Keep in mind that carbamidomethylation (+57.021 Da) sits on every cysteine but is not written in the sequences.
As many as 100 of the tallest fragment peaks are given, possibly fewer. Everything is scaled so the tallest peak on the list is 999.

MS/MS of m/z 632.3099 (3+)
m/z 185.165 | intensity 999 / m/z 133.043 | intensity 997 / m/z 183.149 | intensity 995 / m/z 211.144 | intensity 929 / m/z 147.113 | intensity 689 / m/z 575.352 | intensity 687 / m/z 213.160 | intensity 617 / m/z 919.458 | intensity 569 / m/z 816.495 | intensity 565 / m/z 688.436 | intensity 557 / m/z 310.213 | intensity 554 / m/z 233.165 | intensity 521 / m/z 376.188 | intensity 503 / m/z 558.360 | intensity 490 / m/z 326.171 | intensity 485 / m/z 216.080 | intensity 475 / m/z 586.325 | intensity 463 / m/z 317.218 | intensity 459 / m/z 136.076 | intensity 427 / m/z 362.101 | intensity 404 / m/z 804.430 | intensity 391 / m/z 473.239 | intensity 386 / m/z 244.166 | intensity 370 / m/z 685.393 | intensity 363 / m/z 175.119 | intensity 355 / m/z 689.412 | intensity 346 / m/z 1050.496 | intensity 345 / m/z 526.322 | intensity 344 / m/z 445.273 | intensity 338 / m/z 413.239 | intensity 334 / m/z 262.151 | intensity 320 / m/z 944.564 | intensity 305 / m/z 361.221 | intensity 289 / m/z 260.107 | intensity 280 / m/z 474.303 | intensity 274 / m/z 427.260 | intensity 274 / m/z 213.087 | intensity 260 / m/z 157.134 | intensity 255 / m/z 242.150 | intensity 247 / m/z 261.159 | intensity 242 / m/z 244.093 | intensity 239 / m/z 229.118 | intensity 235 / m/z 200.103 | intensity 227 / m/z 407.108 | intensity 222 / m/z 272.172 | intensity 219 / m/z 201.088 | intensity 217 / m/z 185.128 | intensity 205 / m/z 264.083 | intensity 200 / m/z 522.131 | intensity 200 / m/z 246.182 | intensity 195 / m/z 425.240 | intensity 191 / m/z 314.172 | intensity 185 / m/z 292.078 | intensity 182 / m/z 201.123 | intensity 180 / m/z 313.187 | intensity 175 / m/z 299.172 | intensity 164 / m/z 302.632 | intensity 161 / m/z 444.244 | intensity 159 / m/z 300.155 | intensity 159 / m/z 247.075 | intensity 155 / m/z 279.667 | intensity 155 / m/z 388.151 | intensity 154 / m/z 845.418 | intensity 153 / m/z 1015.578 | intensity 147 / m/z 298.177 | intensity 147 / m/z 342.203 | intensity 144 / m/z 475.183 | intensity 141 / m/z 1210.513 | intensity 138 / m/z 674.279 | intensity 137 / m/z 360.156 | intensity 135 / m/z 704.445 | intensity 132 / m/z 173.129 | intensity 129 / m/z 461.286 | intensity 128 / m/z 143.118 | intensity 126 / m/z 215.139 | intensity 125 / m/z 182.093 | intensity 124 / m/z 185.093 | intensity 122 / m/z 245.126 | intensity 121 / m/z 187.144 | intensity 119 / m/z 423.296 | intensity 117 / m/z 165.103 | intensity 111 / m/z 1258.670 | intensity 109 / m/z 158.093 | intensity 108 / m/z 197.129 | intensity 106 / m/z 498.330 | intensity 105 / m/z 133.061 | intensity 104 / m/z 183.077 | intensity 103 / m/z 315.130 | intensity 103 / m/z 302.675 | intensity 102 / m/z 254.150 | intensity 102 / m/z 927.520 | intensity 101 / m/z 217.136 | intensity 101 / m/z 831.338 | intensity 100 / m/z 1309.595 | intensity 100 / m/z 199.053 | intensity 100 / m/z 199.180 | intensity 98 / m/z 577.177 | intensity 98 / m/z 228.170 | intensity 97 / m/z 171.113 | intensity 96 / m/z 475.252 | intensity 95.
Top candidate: LFDPIVCMDDMIQAVK (confident)
PTMs: only the fixed ones | Mass error: +2.1 ppm | Intensity explained: 37% | Organism: Echinococcus multilocularis | Residues whose order the peaks leave open: L1-F2, D10-M11
Interpreted peaks: 133.043 (immonium C(cam)) | 147.113 (y1) | 228.170 (y2-H2O) | 233.165 (a2) | 246.182 (y2) | 261.159 (b2) | 299.172 (internal QAV) | 310.213 (internal PIV) | 313.187 (internal IQA) | 317.218 (y3) | 326.171 (internal DPI) | 360.156 (internal FDP) | 362.101 (internal MDD) | 376.188 (b3) | 407.108 (internal CMD) | 425.240 (internal DPIV) | 445.273 (y4) | 473.239 (b4) | 475.183 (internal DDMI) | 522.131 (internal CMDD) | 558.360 (y5) | 586.325 (b5) | 685.393 (b6) | 804.430 (y7) | 845.418 (b7) | 919.458 (y8) | 1050.496 (y9) | 1210.513 (y10) | 1309.595 (y11)
Probable second peptide in the scan: IVEALIDQAQQLTLVSR [z=3] - 175.119 (y1) | 213.160 (b2) | 262.151 (y2) | 342.203 (b3) | 361.221 (y3) | 413.239 (b4) | 474.303 (y4) | 526.322 (b5) | 575.352 (y5) | 688.436 (y6) | 816.495 (y7) | 1258.670 (y11)

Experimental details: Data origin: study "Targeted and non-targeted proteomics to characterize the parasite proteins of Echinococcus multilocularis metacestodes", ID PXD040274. Taxonomy: Echinococcus multilocularis. Enzyme used for proteolysis: trypsin. Ions fragmented via HCD.